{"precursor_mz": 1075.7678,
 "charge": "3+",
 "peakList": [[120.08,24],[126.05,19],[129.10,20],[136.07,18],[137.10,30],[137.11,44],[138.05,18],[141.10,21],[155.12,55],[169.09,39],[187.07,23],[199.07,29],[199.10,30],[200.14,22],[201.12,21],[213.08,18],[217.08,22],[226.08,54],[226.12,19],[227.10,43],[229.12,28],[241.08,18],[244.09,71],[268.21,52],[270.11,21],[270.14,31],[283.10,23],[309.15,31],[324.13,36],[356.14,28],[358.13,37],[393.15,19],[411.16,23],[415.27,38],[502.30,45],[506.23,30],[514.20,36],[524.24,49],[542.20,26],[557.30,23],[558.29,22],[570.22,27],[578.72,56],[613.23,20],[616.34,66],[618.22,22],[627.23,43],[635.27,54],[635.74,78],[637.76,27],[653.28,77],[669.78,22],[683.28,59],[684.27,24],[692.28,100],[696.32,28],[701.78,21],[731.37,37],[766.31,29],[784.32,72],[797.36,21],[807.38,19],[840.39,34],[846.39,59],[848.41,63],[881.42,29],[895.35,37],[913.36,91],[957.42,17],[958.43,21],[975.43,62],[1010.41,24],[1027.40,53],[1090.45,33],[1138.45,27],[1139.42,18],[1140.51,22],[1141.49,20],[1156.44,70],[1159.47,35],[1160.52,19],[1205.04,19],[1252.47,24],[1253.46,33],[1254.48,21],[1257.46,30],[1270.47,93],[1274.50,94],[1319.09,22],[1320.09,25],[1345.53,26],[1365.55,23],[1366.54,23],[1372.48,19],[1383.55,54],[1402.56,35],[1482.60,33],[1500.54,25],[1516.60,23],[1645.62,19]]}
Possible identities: {"EGHSLEMENENLVENGADS(ph)DEDDNSFLK(+8)": "99%"}
Elemental formula: C121[13C]6H194N33[15N]2O59PS
Cleavages seen: 23 of 27
Measured neutral mass: 3224.282 Da
Ions assigned: 120.08 [F immonium]; 137.11 [y1-H2O]; 155.12 [y1]; 187.07 [b2]; 201.12 [int. SL]; 226.08 [int. EN-H2O]; 229.12 [int. VE]; 244.09 [int. EN]; 268.21 [y2]; 324.13 [b3]; 358.13 [int. NEN]; 393.15 [b4-H2O]; 411.16 [b4]; 415.27 [y3]; 502.30 [y4]; 506.23 [b5-H2O]; 514.20 [b9++]; 524.24 [b5]; 570.22 [b10-NH3++]; 578.72 [b10++]; 616.34 [y5]; 627.23 [b11-NH3++]; 635.27 [b6-H2O]; 635.74 [b11++]; 637.76 [y11-H3PO4++]; 653.28 [b6]; 683.28 [b12-H2O++]; 692.28 [b12++]; 701.78 [y13-H3PO4++]; 731.37 [y6]; 766.31 [b7-H2O]; 784.32 [b7]; 846.39 [y7]; 895.35 [b8-H2O]; 913.36 [b8]; 957.42 [y8-H2O]; 975.43 [y8]; 1027.40 [b9]; 1090.45 [y9]; 1139.42 [b10-NH3]; 1156.44 [b10]; 1159.47 [y10-H3PO4]; 1252.47 [b11-H2O]; 1253.46 [b11-NH3]; 1254.48 [b11-NH3 iso1]; 1257.46 [y10]; 1270.47 [b11]; 1274.50 [y11-H3PO4]; 1345.53 [y12-H3PO4]; 1365.55 [b12-H2O]; 1366.54 [b12-NH3]; 1372.48 [y11]; 1383.55 [b12]; 1402.56 [y13-H3PO4]; 1500.54 [y13]; 1516.60 [y14-H3PO4]

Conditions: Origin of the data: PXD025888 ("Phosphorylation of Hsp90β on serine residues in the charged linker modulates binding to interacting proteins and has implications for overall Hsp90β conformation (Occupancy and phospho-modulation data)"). The sample was sourced from Homo sapiens. Which instrument? Orbitrap Fusion.